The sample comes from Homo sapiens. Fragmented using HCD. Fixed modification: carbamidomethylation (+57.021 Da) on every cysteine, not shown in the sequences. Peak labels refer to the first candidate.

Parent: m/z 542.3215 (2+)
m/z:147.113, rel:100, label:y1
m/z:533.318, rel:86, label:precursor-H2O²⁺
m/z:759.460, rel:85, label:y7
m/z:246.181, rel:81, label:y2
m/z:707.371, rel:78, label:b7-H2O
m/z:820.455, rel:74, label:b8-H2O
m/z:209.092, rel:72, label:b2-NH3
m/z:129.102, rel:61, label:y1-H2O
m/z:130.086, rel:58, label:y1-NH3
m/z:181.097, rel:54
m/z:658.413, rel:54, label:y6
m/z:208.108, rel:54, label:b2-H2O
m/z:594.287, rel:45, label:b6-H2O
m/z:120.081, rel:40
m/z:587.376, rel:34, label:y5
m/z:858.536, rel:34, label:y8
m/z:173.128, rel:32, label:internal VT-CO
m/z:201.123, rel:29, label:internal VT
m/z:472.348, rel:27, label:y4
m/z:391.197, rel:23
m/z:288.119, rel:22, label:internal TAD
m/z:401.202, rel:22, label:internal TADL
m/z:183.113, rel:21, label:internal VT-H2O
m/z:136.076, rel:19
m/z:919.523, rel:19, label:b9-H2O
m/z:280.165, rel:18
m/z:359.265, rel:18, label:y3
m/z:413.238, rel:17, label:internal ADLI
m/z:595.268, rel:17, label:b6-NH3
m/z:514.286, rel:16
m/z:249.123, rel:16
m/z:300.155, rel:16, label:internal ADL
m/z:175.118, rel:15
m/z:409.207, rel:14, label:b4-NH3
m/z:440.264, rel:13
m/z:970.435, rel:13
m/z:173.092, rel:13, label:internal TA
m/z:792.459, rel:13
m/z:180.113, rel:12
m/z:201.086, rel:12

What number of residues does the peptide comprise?
Its length is 10 residues.

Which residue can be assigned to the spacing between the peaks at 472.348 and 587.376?
The match is aspartate (D): gap 115.028, residue mass 115.027.

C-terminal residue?
K (lysine).

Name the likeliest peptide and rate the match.
QPVTADLIVK - 0.90

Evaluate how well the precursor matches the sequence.
The calculated m/z equals 542.3241; accordingly, the error equals -4.7 ppm.

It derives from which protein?
Carboxypeptidase B2 (CPB2, Q96IY4), residues 55 to 64.

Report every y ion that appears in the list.
y1, y2, y3, y4, y5, y6, y7 and y8.

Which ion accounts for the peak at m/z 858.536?
Assignment for m/z 858.536: y8, i.e. the last 8 residues (VTADLIVK), charge 1+.